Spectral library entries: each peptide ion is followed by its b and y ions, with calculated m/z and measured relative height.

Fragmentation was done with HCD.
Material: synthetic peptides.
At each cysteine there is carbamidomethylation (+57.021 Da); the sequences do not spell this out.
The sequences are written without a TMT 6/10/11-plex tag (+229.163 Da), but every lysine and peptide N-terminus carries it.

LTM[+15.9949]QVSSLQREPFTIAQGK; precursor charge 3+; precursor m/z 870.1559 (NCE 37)
1219.69 / 17 (y9)
1090.65 / 63 (y8)
1009.57 / 23 (y16 2+)
993.59 / 9 (y7)
945.54 / 14 (y15 2+)
932.50 / 3 (b14 2+)
896.00 / 31 (y14 2+)
852.49 / 20 (y13 2+)
846.52 / 31 (y6)
818.46 / 11 (b5)
808.97 / 9 (y12 2+)
759.91 / 11 (b11 2+)
752.43 / 9 (y11 2+)
745.48 / 34 (y5)
719.40 / 17 (b4)
695.39 / 9 (b10 2+)
688.40 / 11 (y10 2+)
632.39 / 100 (y4)
591.34 / 9 (b3)
561.36 / 54 (y3)
545.83 / 6 (y8 2+)
444.30 / 43 (b2)
433.30 / 77 (y2)
376.28 / 49 (y1)
343.25 / 97 (b1)

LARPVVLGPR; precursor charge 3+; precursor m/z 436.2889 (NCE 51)
766.51 / 3 (b5)
737.47 / 23 (y7)
667.45 / 2 (b4)
640.41 / 12 (y6)
570.39 / 2 (b3)
541.35 / 25 (y5)
442.28 / 30 (y4)
433.29 / 5 (b6 2+)
414.29 / 55 (b2)
383.76 / 13 (b5 2+)
343.25 / 100 (b1)
334.23 / 7 (b4 2+)
329.19 / 26 (y3)
285.70 / 12 (b3 2+)
272.17 / 15 (y2)
271.18 / 5 (y5 2+)
175.12 / 56 (y1)

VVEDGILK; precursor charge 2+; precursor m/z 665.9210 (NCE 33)
1002.60 / 54 (y7)
955.57 / 19 (b7)
903.53 / 28 (y6)
842.48 / 26 (b6)
774.49 / 24 (y5)
729.40 / 16 (b5)
672.38 / 91 (b4)
659.47 / 100 (y4)
602.44 / 6 (y3)
557.35 / 25 (b3)
489.36 / 31 (y2)
428.31 / 30 (b2)
376.28 / 52 (y1)
330.24 / 4 (y4 2+)
329.24 / 83 (b1)

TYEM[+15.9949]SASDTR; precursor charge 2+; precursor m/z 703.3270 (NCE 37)
1130.49 / 7 (b8)
857.39 / 1 (b5)
770.36 / 1 (b4)
636.29 / 3 (y6)
623.32 / 11 (b3)
549.26 / 3 (y5)
494.28 / 6 (b2)
391.19 / 1 (y3)
331.22 / 8 (b1)
276.17 / 100 (y2)
175.12 / 9 (y1)

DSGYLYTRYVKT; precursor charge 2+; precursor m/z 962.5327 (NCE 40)
1579.87 / 19 (y11)
1492.84 / 4 (y10)
1447.74 / 3 (b10)
1272.75 / 4 (y8)
1185.61 / 8 (b8)
1159.67 / 6 (y7)
1029.51 / 13 (b7)
996.60 / 6 (y6)
928.46 / 32 (b6)
903.00 / 6 (b11 2+)
895.56 / 6 (y5)
790.44 / 32 (y11 2+)
765.40 / 65 (b5)
746.92 / 3 (y10 2+)
739.46 / 29 (y4)
724.37 / 3 (b10 2+)
674.84 / 2 (b9 2+)
652.31 / 94 (b4)
636.88 / 3 (y8 2+)
593.31 / 10 (b8 2+)
576.39 / 18 (y3)
489.25 / 54 (b3)
477.32 / 50 (y2)
432.23 / 34 (b2)
345.20 / 100 (b1)

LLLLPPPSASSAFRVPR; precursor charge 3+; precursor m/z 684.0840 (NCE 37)
1368.74 / 6 (y13)
1271.69 / 7 (y12)
1174.63 / 9 (y11)
1077.58 / 1 (y10)
919.51 / 2 (y8)
854.50 / 12 (y16 2+)
840.51 / 2 (b14 2+)
797.96 / 8 (y15 2+)
741.41 / 13 (y14 2+)
684.87 / 100 (y13 2+)
682.51 / 78 (b4)
674.41 / 2 (y5)
636.35 / 36 (y12 2+)
587.82 / 9 (y11 2+)
569.42 / 71 (b3)
495.78 / 1 (y9 2+)
460.26 / 1 (y8 2+)
456.34 / 35 (b2)
371.24 / 4 (y3)
343.25 / 27 (b1)
272.17 / 5 (y2)
175.12 / 8 (y1)

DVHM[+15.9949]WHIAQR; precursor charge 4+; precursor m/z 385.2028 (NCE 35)
914.44 / 2 (b5)
810.44 / 2 (y6)
728.36 / 4 (b4)
624.36 / 14 (y5)
581.32 / 15 (b3)
526.25 / 2 (b6 2+)
487.30 / 37 (y4)
479.24 / 2 (y7 2+)
457.72 / 3 (b5 2+)
444.27 / 37 (b2)
374.21 / 88 (y3)
365.52 / 4 (y8 3+)
364.68 / 10 (b4 2+)
345.20 / 100 (b1)
312.68 / 16 (y5 2+)
303.18 / 18 (y2)
291.17 / 19 (b3 2+)
244.15 / 2 (y4 2+)
175.12 / 40 (y1)

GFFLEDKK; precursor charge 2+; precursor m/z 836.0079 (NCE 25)
1384.82 / 2 (y7)
1295.74 / 6 (b7)
1237.76 / 9 (y6)
1090.69 / 9 (y5)
977.60 / 12 (y4)
938.48 / 100 (b6)
848.56 / 16 (y3)
823.46 / 18 (b5)
733.53 / 97 (y2)
694.41 / 11 (b4)
692.92 / 5 (y7 2+)
648.37 / 6 (b7 2+)
619.38 / 4 (y6 2+)
581.33 / 11 (b3)
489.31 / 3 (y4 2+)
434.26 / 9 (b2)
376.28 / 10 (y1)
287.19 / 5 (b1)

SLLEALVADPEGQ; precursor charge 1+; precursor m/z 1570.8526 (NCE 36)
1141.67 / 14 (b9)
1026.64 / 6 (b8)
955.60 / 21 (b7)
856.53 / 64 (b6)
743.45 / 100 (b5)
672.41 / 87 (b4)
543.37 / 35 (b3)
430.29 / 38 (b2)
430.19 / 9 (y4)
317.20 / 26 (b1)
204.10 / 2 (y2)

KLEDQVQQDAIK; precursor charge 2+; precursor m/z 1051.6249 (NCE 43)
1542.85 / 6 (b9)
1299.77 / 6 (b7)
1171.71 / 8 (b6)
1158.67 / 2 (y8)
1072.64 / 28 (b5)
1030.61 / 3 (y7)
944.58 / 74 (b4)
931.54 / 5 (y6)
829.55 / 19 (b3)
807.45 / 2 (b10 2+)
803.48 / 8 (y5)
771.93 / 7 (b9 2+)
714.42 / 3 (b8 2+)
700.51 / 14 (b2)
675.42 / 15 (y4)
650.39 / 5 (b7 2+)
587.43 / 70 (b1)
560.40 / 57 (y3)
489.36 / 25 (y2)
376.28 / 100 (y1)

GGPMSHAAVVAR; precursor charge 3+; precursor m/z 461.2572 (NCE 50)
659.34 / 15 (b5)
586.37 / 15 (y6)
572.31 / 24 (b4)
515.33 / 12 (y5)
444.29 / 4 (y4)
441.27 / 15 (b3)
434.22 / 1 (b7 2+)
398.70 / 3 (b6 2+)
345.22 / 16 (y3)
344.21 / 100 (b2)
287.19 / 16 (b1)
246.16 / 7 (y2)
175.12 / 34 (y1)